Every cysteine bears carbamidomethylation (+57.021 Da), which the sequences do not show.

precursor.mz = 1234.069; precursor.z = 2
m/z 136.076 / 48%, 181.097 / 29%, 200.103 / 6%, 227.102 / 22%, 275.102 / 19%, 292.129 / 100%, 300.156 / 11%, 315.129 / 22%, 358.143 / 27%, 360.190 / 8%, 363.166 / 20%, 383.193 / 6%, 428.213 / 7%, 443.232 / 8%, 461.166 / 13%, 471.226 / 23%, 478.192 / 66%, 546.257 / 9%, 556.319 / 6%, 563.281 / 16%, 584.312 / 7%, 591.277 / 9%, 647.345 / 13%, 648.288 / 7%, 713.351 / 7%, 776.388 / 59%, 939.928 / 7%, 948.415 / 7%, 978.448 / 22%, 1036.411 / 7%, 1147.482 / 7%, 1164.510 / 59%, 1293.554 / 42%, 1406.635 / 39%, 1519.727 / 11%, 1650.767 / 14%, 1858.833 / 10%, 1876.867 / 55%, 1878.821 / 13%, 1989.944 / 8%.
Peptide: YQADIPEMLLEGESDEREQSK
P(correct): 99%
Modifications: none | Formula: C103H163N27O41S | Share of listed intensity explained: 89% | Cleavages seen: 12 of 20 | Measured neutral mass: 2466.123 Da
Labelled peaks: y5 (647.345) | y6 (776.388) | y8 (978.448) | y10 (1164.510) | y11 (1293.554) | y12 (1406.635) | y13 (1519.727) | y14 (1650.767) | y16 (1876.867) | y17 (1989.944) | b2 (292.129) | b3 (363.166) | b4 (478.192) | b5 (591.277) | b8 (948.415) | y10-NH3 (1147.482) | y16-H2O (1858.833) | b2-NH3 (275.102) | b4-NH3 (461.166) | a5 (563.281) | internal-QA (200.103) | internal-PE (227.102) | internal-ADI (300.156) | internal-QAD (315.129) | internal-PEM (358.143) | internal-QADI (428.213) | internal-IPEM (471.226) | internal-PEMLL (584.312) | internal-PEMLLE (713.351) | imm Y (136.076)

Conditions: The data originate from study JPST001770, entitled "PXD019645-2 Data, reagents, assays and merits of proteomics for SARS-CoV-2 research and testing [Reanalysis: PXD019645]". The peptides come from proteins digested with trypsin. MS used: Orbitrap Fusion Lumos.